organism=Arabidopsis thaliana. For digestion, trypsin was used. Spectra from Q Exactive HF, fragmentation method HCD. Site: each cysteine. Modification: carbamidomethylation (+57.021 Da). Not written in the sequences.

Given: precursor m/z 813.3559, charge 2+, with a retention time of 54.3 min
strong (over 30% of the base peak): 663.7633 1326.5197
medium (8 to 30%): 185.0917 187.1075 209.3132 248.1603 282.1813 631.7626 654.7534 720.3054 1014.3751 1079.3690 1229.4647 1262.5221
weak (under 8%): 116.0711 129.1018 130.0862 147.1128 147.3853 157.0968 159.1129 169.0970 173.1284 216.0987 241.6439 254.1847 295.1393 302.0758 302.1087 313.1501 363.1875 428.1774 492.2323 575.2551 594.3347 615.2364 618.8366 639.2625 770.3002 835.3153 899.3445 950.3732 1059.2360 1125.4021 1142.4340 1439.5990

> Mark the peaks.
129.1018 = y1-H2O, 130.0862 = y1-NH3, 147.1128 = y1, 157.0968 = int(PS-CO), 159.1129 = a2, 169.0970 = b2-H2O, 185.0917 = int(PS), 187.1075 = b2, 216.0987 = int(SQ), 248.1603 = y2, 282.1813 = b3-H2O, 295.1393 = int(PSQ-H2O), 313.1501 = int(PSQ), 363.1875 = y3, 428.1774 = int(PSQD), 492.2323 = y4, 615.2364 = y10++, 631.7626 = y11-CH4SO++, 639.2625 = y5, 654.7534 = y11-H2O++, 663.7633 = y11++, 720.3054 = y12++, 770.3002 = y6, 899.3445 = y7, 950.3732 = y8-CH4SO, 1014.3751 = y8, 1125.4021 = y9-NH3, 1142.4340 = y9, 1229.4647 = y10, 1262.5221 = y11-CH4SO, 1326.5197 = y11, 1439.5990 = y12

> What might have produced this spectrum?
VSLPSQDEMM[+15.9949]EDTK, probability 0.95; else VSLPSQDEM[+15.9949]MEDTK, probability 0.05
These differ only in where the modification sits.

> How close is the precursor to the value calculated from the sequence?
We calculate m/z 813.3553, so the error is +0.7 ppm.

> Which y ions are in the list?
y1, y2, y3, y4, y5, y6, y7, y8, y9, y10, y11 and y12.

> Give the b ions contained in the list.
b2.